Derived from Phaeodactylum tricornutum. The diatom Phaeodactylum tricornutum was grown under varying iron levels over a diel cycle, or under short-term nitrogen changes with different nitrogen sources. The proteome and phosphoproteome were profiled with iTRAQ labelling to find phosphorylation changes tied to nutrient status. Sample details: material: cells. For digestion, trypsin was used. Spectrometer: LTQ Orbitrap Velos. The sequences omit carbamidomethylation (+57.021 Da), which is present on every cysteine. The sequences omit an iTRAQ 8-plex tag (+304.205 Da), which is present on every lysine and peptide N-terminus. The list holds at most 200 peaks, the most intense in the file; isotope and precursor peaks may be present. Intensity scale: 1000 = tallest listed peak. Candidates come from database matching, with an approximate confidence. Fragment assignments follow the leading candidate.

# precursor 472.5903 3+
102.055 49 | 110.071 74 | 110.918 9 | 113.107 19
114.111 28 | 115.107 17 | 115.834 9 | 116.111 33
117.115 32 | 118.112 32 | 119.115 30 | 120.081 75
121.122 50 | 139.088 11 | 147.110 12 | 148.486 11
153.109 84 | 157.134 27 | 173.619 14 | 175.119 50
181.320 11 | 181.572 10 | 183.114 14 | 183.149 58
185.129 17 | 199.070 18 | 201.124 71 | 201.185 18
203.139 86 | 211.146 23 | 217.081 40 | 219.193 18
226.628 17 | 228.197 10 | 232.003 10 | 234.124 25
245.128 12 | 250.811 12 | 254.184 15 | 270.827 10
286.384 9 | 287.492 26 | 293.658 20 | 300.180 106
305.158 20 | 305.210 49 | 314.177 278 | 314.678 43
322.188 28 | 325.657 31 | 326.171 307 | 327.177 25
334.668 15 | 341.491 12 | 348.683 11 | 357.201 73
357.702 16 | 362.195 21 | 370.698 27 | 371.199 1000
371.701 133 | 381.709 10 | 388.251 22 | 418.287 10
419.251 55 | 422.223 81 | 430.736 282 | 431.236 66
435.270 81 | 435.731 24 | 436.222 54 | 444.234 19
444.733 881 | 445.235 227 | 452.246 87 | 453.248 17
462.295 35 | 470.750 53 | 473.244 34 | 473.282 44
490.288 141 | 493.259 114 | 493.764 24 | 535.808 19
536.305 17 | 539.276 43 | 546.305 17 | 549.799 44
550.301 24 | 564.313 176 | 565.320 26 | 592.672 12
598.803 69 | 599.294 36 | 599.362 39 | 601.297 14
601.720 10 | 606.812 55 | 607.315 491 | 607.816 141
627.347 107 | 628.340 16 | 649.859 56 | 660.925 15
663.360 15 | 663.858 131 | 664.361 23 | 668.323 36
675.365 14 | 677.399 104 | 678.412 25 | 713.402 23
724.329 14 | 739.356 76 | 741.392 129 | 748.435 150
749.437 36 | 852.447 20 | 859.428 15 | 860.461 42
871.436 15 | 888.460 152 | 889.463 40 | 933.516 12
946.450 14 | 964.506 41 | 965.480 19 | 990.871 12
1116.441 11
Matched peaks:
- 102.055: imm(E)
- 113.107: tag reporter
- 114.111: tag reporter
- 115.107: tag reporter
- 116.111: tag reporter
- 117.115: tag reporter
- 118.112: tag reporter
- 119.115: tag reporter
- 121.122: tag reporter
- 175.119: y1
- 305.158: y2-NH3
- 305.210: cleaved tag
- 322.188: y2
- 430.736: y7-NH3^2
- 431.236: y7-NH3^2+i
- 435.270: y3
- 452.246: b1
- 453.248: b1+i
- 539.276: b2
- 546.305: y4-H2O
- 564.313: y4
- 565.320: y4+i
- 668.323: b3
- 675.365: b4-CH4SO
- 677.399: y5
- 739.356: b4
- 748.435: y6
- 749.437: y6+i
- 852.447: b5
- 860.461: y7-NH3
- 964.506: y8
Match: M[+15.9949]SEALELFR
ID confidence: 99%
Other contenders: n/a
Error: +4.1 ppm
Explained intensity: 21%
Bond coverage: 8 of 8
Observed mass: 1414.749 Da